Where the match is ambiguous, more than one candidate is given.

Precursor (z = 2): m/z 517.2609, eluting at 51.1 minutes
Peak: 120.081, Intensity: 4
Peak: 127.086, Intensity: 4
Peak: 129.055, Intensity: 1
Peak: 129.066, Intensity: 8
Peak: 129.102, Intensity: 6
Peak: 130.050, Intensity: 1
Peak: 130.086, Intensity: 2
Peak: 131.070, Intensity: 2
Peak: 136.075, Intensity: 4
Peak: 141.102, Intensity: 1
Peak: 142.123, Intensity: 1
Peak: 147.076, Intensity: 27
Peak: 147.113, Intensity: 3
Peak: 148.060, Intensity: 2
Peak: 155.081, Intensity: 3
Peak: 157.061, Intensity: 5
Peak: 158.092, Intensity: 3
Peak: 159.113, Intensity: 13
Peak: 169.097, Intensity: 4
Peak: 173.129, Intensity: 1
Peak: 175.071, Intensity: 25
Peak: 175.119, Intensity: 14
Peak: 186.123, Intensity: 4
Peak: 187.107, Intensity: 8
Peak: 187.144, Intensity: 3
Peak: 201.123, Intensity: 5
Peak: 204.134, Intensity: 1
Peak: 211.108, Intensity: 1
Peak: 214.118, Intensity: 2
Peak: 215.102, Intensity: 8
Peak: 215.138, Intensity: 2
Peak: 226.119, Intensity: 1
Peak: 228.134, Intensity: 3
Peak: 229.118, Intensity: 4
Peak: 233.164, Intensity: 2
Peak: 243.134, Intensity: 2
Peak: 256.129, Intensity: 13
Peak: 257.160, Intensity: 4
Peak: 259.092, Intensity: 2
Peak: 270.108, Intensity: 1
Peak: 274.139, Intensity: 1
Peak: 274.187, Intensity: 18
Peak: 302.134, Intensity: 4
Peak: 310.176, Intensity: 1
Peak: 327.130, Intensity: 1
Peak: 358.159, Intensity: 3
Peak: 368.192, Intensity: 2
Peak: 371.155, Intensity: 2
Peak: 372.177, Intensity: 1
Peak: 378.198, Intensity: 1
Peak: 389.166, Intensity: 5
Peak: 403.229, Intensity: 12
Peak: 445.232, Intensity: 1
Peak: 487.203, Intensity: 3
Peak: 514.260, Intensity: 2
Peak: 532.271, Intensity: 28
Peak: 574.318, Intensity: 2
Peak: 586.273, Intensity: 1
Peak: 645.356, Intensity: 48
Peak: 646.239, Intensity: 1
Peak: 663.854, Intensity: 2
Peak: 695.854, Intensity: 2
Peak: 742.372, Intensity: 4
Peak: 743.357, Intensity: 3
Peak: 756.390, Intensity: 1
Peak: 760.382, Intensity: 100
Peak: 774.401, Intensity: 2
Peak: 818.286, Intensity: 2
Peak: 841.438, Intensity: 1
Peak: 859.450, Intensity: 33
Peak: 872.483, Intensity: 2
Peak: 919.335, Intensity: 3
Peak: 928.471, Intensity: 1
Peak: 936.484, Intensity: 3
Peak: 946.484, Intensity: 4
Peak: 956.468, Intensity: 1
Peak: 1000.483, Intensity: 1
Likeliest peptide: SSVDLEEVR [almost certain, 99%]
Mods: none; Theoretical neutral mass: 1032.5088 Da; Precursor mass error: -1.5 ppm; Explained intensity: 82%; Bonds covered: 8 of 8; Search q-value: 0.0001; Protein's organism: Marchantia polymorpha; Precursor neutral mass: 1032.507 Da; Order not fixed by the main ion series: none
Fragment assignments: [(175.119, "y1 +R"), (274.187, "y2 +V"), (403.229, "y3 +E"), (532.271, "y4 +E"), (645.356, "y5 +L"), (760.382, "y6 +D"), (859.450, "y7 +V"), (946.484, "y8 +S"), (175.071, "b2 +SS"), (274.139, "b3 +V"), (389.166, "b4 +D"), (158.092, "y1-NH3"), (257.160, "y2-NH3"), (514.260, "y4-H2O"), (742.372, "y6-H2O"), (743.357, "y6-NH3"), (841.438, "y7-H2O"), (928.471, "y8-H2O"), (157.061, "b2-H2O"), (256.129, "b3-H2O"), (371.155, "b4-H2O"), (147.076, "a2"), (159.113, "int(SV-CO)"), (169.097, "int(SV-H2O)"), (187.107, "int(SV)"), (201.123, "int(DL-CO)"), (215.102, "int(VD)"), (215.138, "int(LE-CO)"), (229.118, "int(DL)"), (243.134, "int(LE)"), (259.092, "int(EE)"), (302.134, "int(SVD)"), (358.159, "int(DLE)"), (372.177, "int(LEE)"), (487.203, "int(DLEE)")]

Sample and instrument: Derived from Marchantia polymorpha. Proteolysis was carried out with trypsin. Acquisition: HCD on Orbitrap Exploris 480.